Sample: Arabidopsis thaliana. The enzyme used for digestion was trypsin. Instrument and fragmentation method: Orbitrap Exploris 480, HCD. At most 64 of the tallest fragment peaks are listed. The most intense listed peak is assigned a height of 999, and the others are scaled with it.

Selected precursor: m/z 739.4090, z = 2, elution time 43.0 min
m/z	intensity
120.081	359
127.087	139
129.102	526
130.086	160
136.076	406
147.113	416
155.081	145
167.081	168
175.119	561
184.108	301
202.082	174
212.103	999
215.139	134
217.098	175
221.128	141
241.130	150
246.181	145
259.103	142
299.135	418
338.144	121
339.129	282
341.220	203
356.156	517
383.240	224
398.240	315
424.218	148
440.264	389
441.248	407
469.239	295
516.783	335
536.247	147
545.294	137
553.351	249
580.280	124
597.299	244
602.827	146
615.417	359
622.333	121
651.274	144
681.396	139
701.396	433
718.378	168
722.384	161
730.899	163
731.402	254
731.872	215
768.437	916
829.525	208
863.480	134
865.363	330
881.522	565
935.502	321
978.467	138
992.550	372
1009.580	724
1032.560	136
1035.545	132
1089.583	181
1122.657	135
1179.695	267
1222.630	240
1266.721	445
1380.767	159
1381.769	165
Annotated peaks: y1-H2O 129.102, y1-NH3 130.086, y1 147.113, a2 184.108, internal-NS 202.082, b2 212.103, y2 246.181, internal-NSG 259.103, b3 299.135, b4-H2O 338.144, b4-NH3 339.129, b4 356.156, y3 383.240, y4 440.264, a5 441.248, b5 469.239, y5 553.351, b6-NH3 580.280, b6 597.299, prec-NH3++ 730.899, prec-NH3++ M+1 731.402, y7 768.437, y8 881.522, y9-NH3 992.550, y9 1009.580, y10 1122.657, y11 1179.695, y12 1266.721, y13 1380.767, y13 M+1 1381.769
Peptide candidates:
#1 PNSGIQISQLGHVK | 99%
Molecular formula: C64H108N20O20
Precursor error: -1.0 ppm
Observed mass: 1476.803 Da
Peptide ends: one end was not made by the enzyme
Residues the ladder does not order: S8-Q9